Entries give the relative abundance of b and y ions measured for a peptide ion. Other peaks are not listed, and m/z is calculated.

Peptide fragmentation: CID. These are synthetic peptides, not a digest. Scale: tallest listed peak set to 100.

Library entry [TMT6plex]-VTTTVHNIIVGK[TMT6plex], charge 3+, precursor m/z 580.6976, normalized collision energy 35
376.276 [7] (y1)
433.297 [58] (y2)
434.758 [46] (b6 2+)
491.780 [92] (b7 2+)
505.321 [9] (y7 2+)
531.334 [5] (b3)
532.366 [77] (y3)
548.322 [100] (b8 2+)
605.379 [90] (y9 2+)
632.382 [4] (b4)
645.450 [77] (y4)
654.398 [51] (b10 2+)
655.903 [7] (y10 2+)
682.909 [4] (b11 2+)
706.427 [1] (y11 2+)
731.450 [23] (b5)
758.534 [17] (y5)
868.509 [4] (b6)
872.577 [11] (y6)

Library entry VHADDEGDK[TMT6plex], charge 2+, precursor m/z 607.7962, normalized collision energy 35
237.135 [42] (b2)
308.172 [16] (b3)
362.648 [1] (b7 2+)
376.276 [33] (y1)
420.162 [2] (b8 2+)
423.199 [11] (b4)
454.214 [1] (y6 2+)
489.733 [4] (y7 2+)
491.303 [7] (y2)
538.226 [22] (b5)
548.324 [35] (y3)
558.262 [92] (y8 2+)
667.268 [15] (b6)
677.367 [23] (y4)
724.290 [4] (b7)
792.394 [19] (y5)
839.317 [18] (b8)
907.421 [33] (y6)
978.458 [100] (y7)

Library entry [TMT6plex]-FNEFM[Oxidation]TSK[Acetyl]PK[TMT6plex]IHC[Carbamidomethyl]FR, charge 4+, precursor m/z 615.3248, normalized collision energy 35
322.187 [1] (y2)
366.684 [1] (y5 2+)
377.239 [3] (b1)
396.229 [12] (y7 3+)
452.931 [3] (y8 3+)
482.218 [6] (y3)
491.282 [4] (b2)
515.624 [9] (y10 3+)
545.313 [2] (y6 2+)
564.636 [11] (y11 3+)
576.313 [3] (b10 3+)
593.839 [100] (y7 2+)
619.277 [2] (y4)
620.324 [13] (b3)
636.810 [2] (b8 2+)
656.673 [2] (y13 3+)
659.694 [4] (b12 3+)
678.892 [13] (y8 2+)
694.687 [1] (y14 3+)
713.037 [4] (b13 3+)
722.408 [21] (y9 2+)
732.361 [2] (y5)
762.060 [2] (b14 3+)
767.393 [17] (b4)
772.932 [42] (y10 2+)
846.450 [18] (y11 2+)
914.428 [4] (b5)
920.508 [1] (b11 2+)
984.505 [1] (y13 2+)
1015.476 [2] (b6)
1041.527 [1] (y14 2+)
1102.508 [2] (b7)

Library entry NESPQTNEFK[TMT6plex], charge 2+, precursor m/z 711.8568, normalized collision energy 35
244.093 [6] (b2)
331.125 [6] (b3)
376.276 [15] (y1)
523.344 [24] (y2)
546.798 [100] (y7 2+)
556.236 [3] (b5)
590.314 [69] (y8 2+)
652.387 [16] (y3)
654.835 [3] (y9 2+)
657.284 [4] (b6)
766.430 [11] (y4)
771.327 [2] (b7)
867.477 [12] (y5)
900.369 [5] (b8)
995.536 [1] (y6)
1047.438 [4] (b9)
1092.589 [22] (y7)
1179.621 [6] (y8)

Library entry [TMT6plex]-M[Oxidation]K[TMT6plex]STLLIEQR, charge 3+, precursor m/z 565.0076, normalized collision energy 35
303.178 [67] (y2)
545.304 [67] (y4)
631.401 [33] (b7 2+)
658.388 [33] (y5)
658.909 [33] (y9 2+)
695.923 [100] (b8 2+)

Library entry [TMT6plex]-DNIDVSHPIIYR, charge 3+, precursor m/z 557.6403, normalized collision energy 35
175.119 [3] (y1)
331.205 [9] (y5 2+)
338.182 [2] (y2)
345.197 [3] (b1)
399.735 [13] (y6 2+)
443.251 [4] (y7 2+)
451.266 [6] (y3)
459.240 [2] (b2)
492.785 [27] (y8 2+)
505.759 [16] (b7 2+)
550.298 [2] (y9 2+)
564.350 [5] (y4)
572.324 [4] (b3)
610.827 [5] (b9 2+)
661.403 [100] (y5)
663.862 [6] (y11 2+)
667.369 [5] (b10 2+)
687.351 [34] (b4)
748.901 [9] (b11 2+)
786.419 [12] (b5)
798.462 [5] (y6)
873.452 [27] (b6)
885.494 [4] (y7)
1010.510 [4] (b7)

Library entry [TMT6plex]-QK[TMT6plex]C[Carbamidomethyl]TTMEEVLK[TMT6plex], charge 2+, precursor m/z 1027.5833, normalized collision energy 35
358.229 [7] (b1)
376.276 [75] (y1)
423.760 [1] (y5 2+)
489.360 [24] (y2)
539.310 [15] (b5 2+)
588.428 [38] (y3)
590.328 [5] (y8 2+)
604.830 [6] (b6 2+)
669.352 [19] (b7 2+)
670.344 [11] (y9 2+)
715.487 [14] (b2)
717.471 [30] (y4)
733.873 [15] (b8 2+)
783.407 [15] (b9 2+)
846.513 [13] (y5)
848.973 [13] (y10 2+)
875.517 [15] (b3)
976.565 [100] (b4)
977.554 [85] (y6)
1077.613 [12] (b5)
1078.602 [95] (y7)
1179.649 [3] (y8)
1208.653 [14] (b6)
1337.696 [9] (b7)
1339.680 [41] (y9)
1466.738 [24] (b8)
1565.807 [6] (b9)
1678.891 [26] (b10)
1696.938 [19] (y10)

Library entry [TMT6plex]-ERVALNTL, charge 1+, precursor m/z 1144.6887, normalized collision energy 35
359.213 [4] (b1)
515.314 [17] (b2)
614.382 [6] (b3)
685.419 [6] (b4)
786.483 [100] (y7)
798.503 [12] (b5)
912.546 [28] (b6)
1013.594 [28] (b7)